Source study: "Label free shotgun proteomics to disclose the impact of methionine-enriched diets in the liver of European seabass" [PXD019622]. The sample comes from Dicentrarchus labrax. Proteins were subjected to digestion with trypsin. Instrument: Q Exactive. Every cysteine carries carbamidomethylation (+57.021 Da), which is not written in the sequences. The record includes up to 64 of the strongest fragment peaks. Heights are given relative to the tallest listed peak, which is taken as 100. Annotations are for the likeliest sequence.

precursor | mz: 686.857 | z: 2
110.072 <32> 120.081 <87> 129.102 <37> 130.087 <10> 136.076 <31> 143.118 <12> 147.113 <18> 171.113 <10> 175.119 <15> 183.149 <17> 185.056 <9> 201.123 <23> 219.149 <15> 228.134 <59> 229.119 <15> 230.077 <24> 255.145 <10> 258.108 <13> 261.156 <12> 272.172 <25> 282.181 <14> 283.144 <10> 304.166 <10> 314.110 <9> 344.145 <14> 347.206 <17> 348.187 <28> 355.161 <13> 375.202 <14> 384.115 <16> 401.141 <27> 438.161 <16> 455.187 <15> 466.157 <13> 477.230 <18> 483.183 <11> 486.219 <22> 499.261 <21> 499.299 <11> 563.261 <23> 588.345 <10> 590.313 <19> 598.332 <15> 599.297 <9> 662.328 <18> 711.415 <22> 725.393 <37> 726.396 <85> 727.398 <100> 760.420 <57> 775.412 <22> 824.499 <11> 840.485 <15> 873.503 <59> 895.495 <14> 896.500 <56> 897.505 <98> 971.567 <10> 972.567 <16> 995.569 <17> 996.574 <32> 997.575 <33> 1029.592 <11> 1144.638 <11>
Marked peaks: {"147.113": "y_1 +K", "261.156": "y_2 +N", "348.187": "y_3 +S", "477.230": "y_4 +E", "590.313": "y_5 +L", "760.420": "y_7 +GL", "873.503": "y_8 +I", "972.567": "y_9 +V", "1029.592": "y_10 +G", "230.077": "b_2 +DN", "401.141": "b_4 +NG", "129.102": "y_1-H2O", "130.087": "y_1-NH3", "384.115": "b_4-NH3", "483.183": "b_5-NH3"}
Peptide: DNNGVIGLLESNK
Estimated probability: 99%
Mods: none
Elemental formula: C57H97N17O22
Calculated mass: 1371.6994 Da
Explained intensity: 23%
Backbone bonds with an ion: 10 of 12
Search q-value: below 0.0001
Neutral mass: 1371.699 Da
Stretches of unproven order: D1-N2, G7-L8